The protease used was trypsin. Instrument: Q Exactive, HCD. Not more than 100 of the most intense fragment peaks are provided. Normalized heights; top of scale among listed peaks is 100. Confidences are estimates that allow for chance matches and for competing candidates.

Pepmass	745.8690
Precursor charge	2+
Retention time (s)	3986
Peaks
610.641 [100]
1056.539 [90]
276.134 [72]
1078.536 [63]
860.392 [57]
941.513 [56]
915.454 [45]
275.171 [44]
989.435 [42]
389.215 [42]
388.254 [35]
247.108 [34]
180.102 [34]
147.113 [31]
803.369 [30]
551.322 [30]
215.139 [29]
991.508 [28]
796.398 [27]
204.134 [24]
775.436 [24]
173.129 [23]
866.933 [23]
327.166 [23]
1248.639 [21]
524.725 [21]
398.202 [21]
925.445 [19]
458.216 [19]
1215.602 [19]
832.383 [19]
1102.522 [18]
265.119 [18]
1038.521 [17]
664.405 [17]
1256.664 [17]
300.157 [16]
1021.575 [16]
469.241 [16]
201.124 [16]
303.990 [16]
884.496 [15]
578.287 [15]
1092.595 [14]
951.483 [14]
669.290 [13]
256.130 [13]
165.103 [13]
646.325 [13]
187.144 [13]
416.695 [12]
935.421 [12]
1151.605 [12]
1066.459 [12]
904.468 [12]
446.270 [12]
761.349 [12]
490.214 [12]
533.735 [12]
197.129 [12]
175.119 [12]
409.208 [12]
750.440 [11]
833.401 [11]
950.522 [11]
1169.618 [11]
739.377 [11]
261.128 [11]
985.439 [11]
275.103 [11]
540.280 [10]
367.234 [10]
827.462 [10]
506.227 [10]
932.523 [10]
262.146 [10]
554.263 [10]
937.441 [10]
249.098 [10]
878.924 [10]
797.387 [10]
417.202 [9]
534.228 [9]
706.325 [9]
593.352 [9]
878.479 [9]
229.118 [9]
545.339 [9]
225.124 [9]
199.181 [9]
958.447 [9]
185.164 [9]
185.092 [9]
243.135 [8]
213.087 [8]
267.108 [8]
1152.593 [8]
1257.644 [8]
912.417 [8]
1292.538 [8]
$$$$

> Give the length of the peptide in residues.
A total of 13 residues.

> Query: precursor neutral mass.
With 1.00728 as the proton mass, (m/z − 1.00728) × 2 = 1489.723 Da.

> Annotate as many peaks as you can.
175.119 y1+ +R
706.325 y6+
803.369 y7+ +P
860.392 y8+ +G
989.435 y9+ +E
1102.522 y10+ +L
1215.602 y11+ +L
276.134 b2+ +FQ
389.215 b3+ +L
739.377 y7-CH4SO+
796.398 y8-CH4SO+
1038.521 y10-CH4SO+
1151.605 y11-CH4SO+

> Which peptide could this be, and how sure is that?
#1 FQLLEGPPETM[Oxidation]GR - firm
Probable second peptide in the scan: IM[Oxidation]KGEADAM[Oxidation]SLDGGYLYIAGK, charge 3, m/z 745.70; its peaks: y1+ 147.113, y2+ 204.134, b2+ 261.128, y3+ 275.171, y4+ 388.254, y5+ 551.322, b6+ 646.325, y6+ 664.405, b7+ 761.349, y7+ 827.462, b8+ 832.383, y9+ 941.513, y10+ 1056.539, b10+ 1066.459, y11+ 1169.618